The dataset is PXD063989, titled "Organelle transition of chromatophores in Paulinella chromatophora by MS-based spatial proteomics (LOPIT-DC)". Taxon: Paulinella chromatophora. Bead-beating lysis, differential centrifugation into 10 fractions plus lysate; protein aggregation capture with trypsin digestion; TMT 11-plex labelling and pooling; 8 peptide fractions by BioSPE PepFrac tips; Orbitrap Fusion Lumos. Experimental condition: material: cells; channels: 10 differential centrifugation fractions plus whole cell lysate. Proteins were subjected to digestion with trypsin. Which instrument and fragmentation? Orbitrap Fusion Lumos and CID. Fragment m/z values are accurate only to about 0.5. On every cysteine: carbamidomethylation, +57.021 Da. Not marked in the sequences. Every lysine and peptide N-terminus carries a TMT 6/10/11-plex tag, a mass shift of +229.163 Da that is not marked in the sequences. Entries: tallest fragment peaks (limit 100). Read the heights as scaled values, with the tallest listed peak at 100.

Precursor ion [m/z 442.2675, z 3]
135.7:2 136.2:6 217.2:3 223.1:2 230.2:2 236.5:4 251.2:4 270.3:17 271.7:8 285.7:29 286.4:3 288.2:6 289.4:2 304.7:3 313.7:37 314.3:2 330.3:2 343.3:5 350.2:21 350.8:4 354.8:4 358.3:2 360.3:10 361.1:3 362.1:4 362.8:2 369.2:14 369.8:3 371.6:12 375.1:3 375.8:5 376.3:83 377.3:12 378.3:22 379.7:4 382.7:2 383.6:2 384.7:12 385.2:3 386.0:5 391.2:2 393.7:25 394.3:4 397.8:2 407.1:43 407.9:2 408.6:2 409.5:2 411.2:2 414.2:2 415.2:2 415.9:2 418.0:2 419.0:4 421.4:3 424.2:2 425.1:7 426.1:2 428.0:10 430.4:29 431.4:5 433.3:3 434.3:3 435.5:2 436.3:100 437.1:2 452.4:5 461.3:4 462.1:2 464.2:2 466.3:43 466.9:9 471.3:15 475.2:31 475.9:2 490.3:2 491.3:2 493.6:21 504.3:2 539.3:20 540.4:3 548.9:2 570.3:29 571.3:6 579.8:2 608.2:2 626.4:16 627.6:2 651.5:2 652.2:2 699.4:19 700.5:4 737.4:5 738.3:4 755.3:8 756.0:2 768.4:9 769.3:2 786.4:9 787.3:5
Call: QLVESYK
Reliability: 99%
Calculated monoisotopic mass: 1323.7804 Da
Mass error: +0.2 ppm
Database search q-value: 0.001
Source protein: assimilatory sulfite reductase (ferredoxin) (sir, B1X440)
Position in protein: 403-409
Observed mass: 1323.781 Da
Interpreted peaks: 136.2 -> Y immonium, 270.3 -> y2^2+, 285.7 -> b3^2+, 313.7 -> y3^2+, 350.2 -> b4^2+, 369.2 -> y4-H2O^2+, 376.3 -> y1, 377.3 -> y1 isotope, 378.3 -> y4^2+, 384.7 -> b5-H2O^2+, 393.7 -> b5^2+, 428.0 -> y5^2+, 436.3 -> p-H2O^3+, 466.3 -> b6-H2O^2+, 471.3 -> b2, 475.2 -> b6^2+, 539.3 -> y2, 540.4 -> y2 isotope, 570.3 -> b3, 571.3 -> b3 isotope, 626.4 -> y3, 699.4 -> b4, 700.5 -> b4 isotope, 755.3 -> y4, 786.4 -> b5, 787.3 -> b5 isotope